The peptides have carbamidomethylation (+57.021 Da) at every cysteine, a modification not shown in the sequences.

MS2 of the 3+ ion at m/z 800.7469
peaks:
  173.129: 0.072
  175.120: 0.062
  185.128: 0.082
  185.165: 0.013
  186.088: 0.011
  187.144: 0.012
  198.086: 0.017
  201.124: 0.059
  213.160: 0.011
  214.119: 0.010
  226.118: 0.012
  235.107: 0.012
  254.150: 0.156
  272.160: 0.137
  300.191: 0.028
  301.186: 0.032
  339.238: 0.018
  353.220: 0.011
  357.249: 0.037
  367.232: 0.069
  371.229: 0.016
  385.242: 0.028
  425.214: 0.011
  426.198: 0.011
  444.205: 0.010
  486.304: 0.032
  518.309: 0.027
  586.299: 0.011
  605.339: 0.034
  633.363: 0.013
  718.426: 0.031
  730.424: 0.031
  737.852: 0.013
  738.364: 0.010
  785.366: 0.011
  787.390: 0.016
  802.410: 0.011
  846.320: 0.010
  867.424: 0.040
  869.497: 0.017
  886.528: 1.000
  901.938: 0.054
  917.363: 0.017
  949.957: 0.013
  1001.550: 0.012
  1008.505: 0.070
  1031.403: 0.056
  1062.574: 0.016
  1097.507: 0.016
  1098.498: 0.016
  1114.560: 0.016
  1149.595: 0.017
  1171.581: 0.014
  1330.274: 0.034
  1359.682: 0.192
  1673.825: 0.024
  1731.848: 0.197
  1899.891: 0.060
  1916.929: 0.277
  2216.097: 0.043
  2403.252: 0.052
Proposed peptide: LASLVNAGTVDGWDDPRFPTIR
Match confidence: 0.99
Not ruled out: -
Mods: none
Precursor mass error: -1.9 ppm
Matched intensity: 81%
Cleavages seen: 14 of 21
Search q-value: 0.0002
Observed mass: 2399.219 Da
Labelled peaks: 173.129 [int. SL-CO], 175.120 [y1], 185.128 [b2], 185.165 [int. LV-CO], 186.088 [int. NA], 201.124 [int. SL], 213.160 [int. LV], 214.119 [int. VN], 254.150 [b3-H2O], 272.160 [b3], 300.191 [int. SLV], 357.249 [a4], 367.232 [b4-H2O], 371.229 [int. ASLV], 385.242 [b4], 486.304 [y4], 633.363 [y5], 737.852 [y12^2+], 787.390 [y13^2+], 869.497 [y7-NH3], 886.528 [y7], 901.938 [y16^2+], 949.957 [y17-H2O^2+], 1001.550 [y8], 1008.505 [y18^2+], 1359.682 [y11], 1731.848 [y15], 1899.891 [y17-NH3], 1916.929 [y17], 2216.097 [y20]

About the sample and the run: Sample organism: Verticillium dahliae JR2. Recorded for this sample: strain: JR2; material: mycelium; medium: potato dextrose medium; time: 72 h growth; extract: GFP-Trap affinity pull-down. Enzymatic digestion was performed using trypsin. Instrument for these spectra: Q Exactive HF. The software merged each recognised isotope cluster into one peak at charge 1.